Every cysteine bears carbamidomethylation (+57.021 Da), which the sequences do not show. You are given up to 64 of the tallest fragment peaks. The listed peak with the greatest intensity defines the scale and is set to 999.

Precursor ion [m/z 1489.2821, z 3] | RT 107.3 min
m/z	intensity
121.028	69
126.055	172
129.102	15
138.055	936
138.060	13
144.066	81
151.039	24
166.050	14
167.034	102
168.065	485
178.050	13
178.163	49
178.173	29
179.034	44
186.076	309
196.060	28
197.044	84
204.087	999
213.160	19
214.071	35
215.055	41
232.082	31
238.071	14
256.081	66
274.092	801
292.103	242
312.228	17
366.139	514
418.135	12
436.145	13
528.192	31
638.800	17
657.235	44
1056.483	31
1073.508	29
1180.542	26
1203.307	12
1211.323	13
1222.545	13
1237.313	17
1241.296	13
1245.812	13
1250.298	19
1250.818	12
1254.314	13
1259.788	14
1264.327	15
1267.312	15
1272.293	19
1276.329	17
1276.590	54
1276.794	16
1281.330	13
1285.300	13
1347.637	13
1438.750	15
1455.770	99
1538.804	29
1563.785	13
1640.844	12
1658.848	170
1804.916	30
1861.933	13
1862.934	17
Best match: VLVAPPSEEANTTK with an N-glycan of about 3010 Da, composition not settled
Confidence in the match: 90%
Annotated peaks:
121.028	69	none
126.055	172	none
129.102	15	y1-H2O
138.055	936	oxonium HexNAc fragment
138.060	13	none
144.066	81	oxonium HexNAc fragment
151.039	24	none
166.050	14	none
167.034	102	none
168.065	485	oxonium HexNAc-2H2O
178.050	13	none
178.163	49	none
178.173	29	none
179.034	44	none
186.076	309	oxonium HexNAc-H2O
196.060	28	none
197.044	84	none
204.087	999	oxonium HexNAc
213.160	19	b2
214.071	35	none
215.055	41	none
232.082	31	none
238.071	14	none
256.081	66	none
274.092	801	none
292.103	242	none
312.228	17	b3
366.139	514	oxonium HexHexNAc
418.135	12	none
436.145	13	none
528.192	31	oxonium Hex2HexNAc
638.800	17	none
657.235	44	none
1056.483	31	y10-NH3
1073.508	29	y10
1180.542	26	none
1203.307	12	none
1211.323	13	none
1222.545	13	none
1237.313	17	none
1241.296	13	none
1245.812	13	none
1250.298	19	none
1250.818	12	none
1254.314	13	none
1259.788	14	none
1264.327	15	none
1267.312	15	none
1272.293	19	none
1276.329	17	none
1276.590	54	none
1276.794	16	none
1281.330	13	none
1285.300	13	none
1347.637	13	none
1438.750	15	none
1455.770	99	Y0
1538.804	29	none
1563.785	13	none
1640.844	12	none
1658.848	170	Y1
1804.916	30	Y1+Fuc
1861.933	13	Y2
1862.934	17	Y2 iso1

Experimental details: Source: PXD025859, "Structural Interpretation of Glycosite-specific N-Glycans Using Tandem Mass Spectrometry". Experimental condition: organism: Mus musculus; material: brain; treatment: untreated; extract: C18 desalting, MAX then HILIC glycopeptide enrichment. Protein digestion was performed with trypsin. Data were collected with HCD fragmentation on Orbitrap Fusion Lumos.